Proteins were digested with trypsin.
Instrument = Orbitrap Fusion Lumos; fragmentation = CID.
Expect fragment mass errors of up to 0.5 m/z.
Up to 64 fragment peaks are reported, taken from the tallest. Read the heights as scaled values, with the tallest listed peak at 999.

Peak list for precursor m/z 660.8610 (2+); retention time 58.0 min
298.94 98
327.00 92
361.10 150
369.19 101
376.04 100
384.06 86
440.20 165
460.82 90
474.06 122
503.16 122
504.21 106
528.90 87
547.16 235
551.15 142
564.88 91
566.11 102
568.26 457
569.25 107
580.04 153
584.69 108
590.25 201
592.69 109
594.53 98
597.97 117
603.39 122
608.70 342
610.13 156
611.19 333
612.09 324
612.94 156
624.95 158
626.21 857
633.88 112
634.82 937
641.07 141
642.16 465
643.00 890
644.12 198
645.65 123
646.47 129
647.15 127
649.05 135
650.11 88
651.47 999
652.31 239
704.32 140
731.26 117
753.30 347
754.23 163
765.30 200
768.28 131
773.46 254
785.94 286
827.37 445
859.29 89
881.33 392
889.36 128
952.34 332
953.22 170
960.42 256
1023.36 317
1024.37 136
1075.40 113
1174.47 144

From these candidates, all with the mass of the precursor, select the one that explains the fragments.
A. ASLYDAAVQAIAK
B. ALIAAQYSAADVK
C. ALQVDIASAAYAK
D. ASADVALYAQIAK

The peptide is ALIAAQYSAADVK (B).

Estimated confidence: 99%
Peak identities:
- 361.10: y3
- 369.19: b4
- 440.20: b5
- 503.16: y5
- 551.15: b6-NH3
- 568.26: b6
- 569.25: b6 isotope
- 590.25: y6
- 651.47: prec-H2O²⁺
- 731.26: b7
- 753.30: y7
- 754.23: y7 isotope
- 881.33: y8
- 889.36: b9
- 952.34: y9
- 953.22: y9 isotope
- 960.42: b10
- 1023.36: y10
- 1024.37: y10 isotope
- 1075.40: b11
- 1174.47: b12